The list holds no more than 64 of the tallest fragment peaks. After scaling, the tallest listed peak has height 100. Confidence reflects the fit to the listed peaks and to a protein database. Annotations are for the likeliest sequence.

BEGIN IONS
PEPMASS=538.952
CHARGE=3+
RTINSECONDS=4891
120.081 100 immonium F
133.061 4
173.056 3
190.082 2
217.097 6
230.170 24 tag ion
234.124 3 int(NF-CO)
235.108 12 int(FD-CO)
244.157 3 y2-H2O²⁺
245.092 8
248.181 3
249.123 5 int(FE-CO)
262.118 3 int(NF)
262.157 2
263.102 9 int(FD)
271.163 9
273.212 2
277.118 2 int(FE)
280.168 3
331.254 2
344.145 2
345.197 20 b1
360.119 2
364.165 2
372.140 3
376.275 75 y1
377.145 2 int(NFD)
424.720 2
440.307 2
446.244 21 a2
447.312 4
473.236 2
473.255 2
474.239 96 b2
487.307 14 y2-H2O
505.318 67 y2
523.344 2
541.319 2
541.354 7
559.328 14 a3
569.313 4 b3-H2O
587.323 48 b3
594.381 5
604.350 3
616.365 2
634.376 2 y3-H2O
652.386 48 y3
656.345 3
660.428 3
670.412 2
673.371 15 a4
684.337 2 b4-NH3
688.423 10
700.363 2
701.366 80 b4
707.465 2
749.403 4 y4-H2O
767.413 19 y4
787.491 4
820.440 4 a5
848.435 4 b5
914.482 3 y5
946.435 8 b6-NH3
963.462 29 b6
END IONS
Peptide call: (+229.16)-DEINFDFEK(+229.16)
Probability correct: 99%
Elemental formula: C68[13C]8H113N13[15N]2O23 | Monoisotopic mass: 1613.8343 Da | Matched intensity: 87% | Protein's organism: Drosophila melanogaster | Residues the ladder does not order: none

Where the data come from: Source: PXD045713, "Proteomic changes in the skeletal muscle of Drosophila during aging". The sample under study is from Drosophila melanogaster. Recorded for this sample: run type: fraction series; strain: w1118; material: thorax (skeletal muscle), male; mixed conditions: age 1 week and 8 weeks; fraction: 8. Digested with trypsin. These are HCD spectra acquired on Orbitrap Fusion.